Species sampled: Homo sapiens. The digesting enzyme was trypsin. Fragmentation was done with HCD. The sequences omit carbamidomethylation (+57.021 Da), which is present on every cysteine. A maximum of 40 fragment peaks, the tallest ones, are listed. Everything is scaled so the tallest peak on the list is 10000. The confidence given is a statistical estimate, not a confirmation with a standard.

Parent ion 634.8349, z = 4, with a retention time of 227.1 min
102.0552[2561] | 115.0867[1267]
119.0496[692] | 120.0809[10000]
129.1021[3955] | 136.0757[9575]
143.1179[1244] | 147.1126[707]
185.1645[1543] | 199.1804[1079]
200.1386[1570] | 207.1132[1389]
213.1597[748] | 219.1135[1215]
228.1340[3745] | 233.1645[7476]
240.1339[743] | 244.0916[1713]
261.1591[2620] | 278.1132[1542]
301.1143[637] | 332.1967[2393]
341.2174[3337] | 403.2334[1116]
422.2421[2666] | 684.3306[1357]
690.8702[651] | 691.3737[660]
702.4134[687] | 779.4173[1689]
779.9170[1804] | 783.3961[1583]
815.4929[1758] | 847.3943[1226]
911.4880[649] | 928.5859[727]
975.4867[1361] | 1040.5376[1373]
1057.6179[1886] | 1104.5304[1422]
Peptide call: LFAAYNEGIINLLEKYFDM(+15.99)KK
How sure: 99%
PTMs: oxidation on M19
Molecular formula: C119H182N26O33S
Calculated monoisotopic mass: 2535.3083 Da
Precursor error: +0.9 ppm
Share of listed intensity explained: 81%
Backbone bonds with an ion: 10 of 20
Protein: Phosphatidylinositol-binding clathrin assembly protein (PICALM, Q13492)
Location: 207-227
Organism: Homo sapiens
Observed mass: 2535.310 Da
Order not shown by the fragments: L1-F2, Y5-I9, I10-L13, F17-D18, M19-K20
Identified fragments:
mz,ion
120.0809,immonium F
136.0757,immonium Y
233.1645,a_2
129.1021,y_1-18
228.1340,int(IN)
341.2174,int(IIN)
422.2421,y_3
261.1591,b_2
102.0552,immonium E
332.1967,b_3
779.9170,y_12^2 13C
244.0916,int(NE)
779.4173,y_12^2
783.3961,y_6-64
200.1386,int(IN-28)
278.1132,int(YN)
1104.5304,y_8
1040.5376,y_8-64
975.4867,y_7
684.3306,y_5
847.3943,y_6
219.1135,int(FA)
403.2334,b_4
147.1126,y_1
301.1143,int(NEG)